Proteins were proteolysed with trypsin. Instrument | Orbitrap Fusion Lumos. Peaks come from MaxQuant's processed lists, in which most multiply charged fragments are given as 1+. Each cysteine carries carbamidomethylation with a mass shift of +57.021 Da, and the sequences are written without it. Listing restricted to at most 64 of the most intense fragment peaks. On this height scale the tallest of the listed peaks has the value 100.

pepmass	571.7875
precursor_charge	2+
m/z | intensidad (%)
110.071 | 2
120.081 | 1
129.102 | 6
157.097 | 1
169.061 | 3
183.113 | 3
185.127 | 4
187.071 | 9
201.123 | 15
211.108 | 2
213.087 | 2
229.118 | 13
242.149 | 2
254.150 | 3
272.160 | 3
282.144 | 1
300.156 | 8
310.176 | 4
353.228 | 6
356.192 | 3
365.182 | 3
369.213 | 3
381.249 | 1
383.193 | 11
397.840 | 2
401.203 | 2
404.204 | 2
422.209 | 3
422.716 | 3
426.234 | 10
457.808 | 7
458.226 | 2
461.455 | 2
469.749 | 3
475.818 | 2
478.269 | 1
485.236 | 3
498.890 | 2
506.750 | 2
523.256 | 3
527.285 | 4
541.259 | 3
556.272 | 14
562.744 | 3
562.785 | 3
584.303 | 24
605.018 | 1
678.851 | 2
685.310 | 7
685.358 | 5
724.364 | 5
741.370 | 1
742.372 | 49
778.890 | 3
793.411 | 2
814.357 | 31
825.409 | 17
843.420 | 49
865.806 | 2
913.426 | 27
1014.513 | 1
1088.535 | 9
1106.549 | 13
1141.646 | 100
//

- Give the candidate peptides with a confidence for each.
  1) EGLTGTGTGPSR[+10.0083]: 99%

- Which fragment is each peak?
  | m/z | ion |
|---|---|
| 169.061 | b2-H2O |
| 185.127 | y1 |
| 187.071 | b2 |
| 254.150 | y2-H2O |
| 272.160 | y2 |
| 282.144 | b3-H2O |
| 300.156 | b3 |
| 369.213 | y3 |
| 383.193 | b4-H2O |
| 401.203 | b4 |
| 426.234 | y4 |
| 458.226 | b5 |
| 469.749 | y10-H2O^2+ |
| 527.285 | y5 |
| 541.259 | b6-H2O |
| 562.785 | prec-H2O^2+ |
| 584.303 | y6 |
| 685.358 | y7 |
| 724.364 | y8-H2O |
| 742.372 | y8 |
| 825.409 | y9-H2O |
| 843.420 | y9 |

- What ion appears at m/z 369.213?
  Peak at m/z 369.213, assigned y3: the last 3 residues (PSR), charge 1+.

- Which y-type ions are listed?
  y1, y2, y3, y4, y5, y6, y7, y8 and y9.

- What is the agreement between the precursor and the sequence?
  Using the theoretical m/z of 571.7874, one obtains an error of +0.1 ppm.

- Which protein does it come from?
  DnaJ homolog subfamily B member 2 (DNAJB2, P25686), residues 71 to 82.